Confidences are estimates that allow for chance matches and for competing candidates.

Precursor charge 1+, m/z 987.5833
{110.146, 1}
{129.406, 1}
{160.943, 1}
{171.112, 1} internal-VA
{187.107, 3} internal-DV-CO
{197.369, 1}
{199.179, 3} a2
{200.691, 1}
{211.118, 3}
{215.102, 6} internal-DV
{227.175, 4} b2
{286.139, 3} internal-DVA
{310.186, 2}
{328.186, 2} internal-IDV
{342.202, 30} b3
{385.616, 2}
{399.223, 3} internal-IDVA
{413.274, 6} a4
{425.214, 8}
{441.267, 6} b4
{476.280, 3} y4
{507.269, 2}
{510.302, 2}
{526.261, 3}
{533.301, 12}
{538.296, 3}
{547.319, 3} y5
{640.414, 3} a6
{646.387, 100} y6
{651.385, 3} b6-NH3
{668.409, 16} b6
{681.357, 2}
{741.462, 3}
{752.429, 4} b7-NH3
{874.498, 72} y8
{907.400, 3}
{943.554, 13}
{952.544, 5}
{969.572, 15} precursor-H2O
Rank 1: LIDVARTSL (confidence 60%) or LLDVARTSL (confidence 40%)
Leucine and isoleucine cannot be told apart here.
Precursor neutral mass: 986.576 Da

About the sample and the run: The sample analysed here came from Homo sapiens. Sample conditions: strain: CD4.221 HLA-C*03:03 transfectant; material: B cell line cells; treatment: HIV-1 NL4-3 infection; extract: HLA class I-bound peptides (W6/32 immunoprecipitation). Enzyme field: none; sample not digested. Instrument | Orbitrap Fusion Lumos.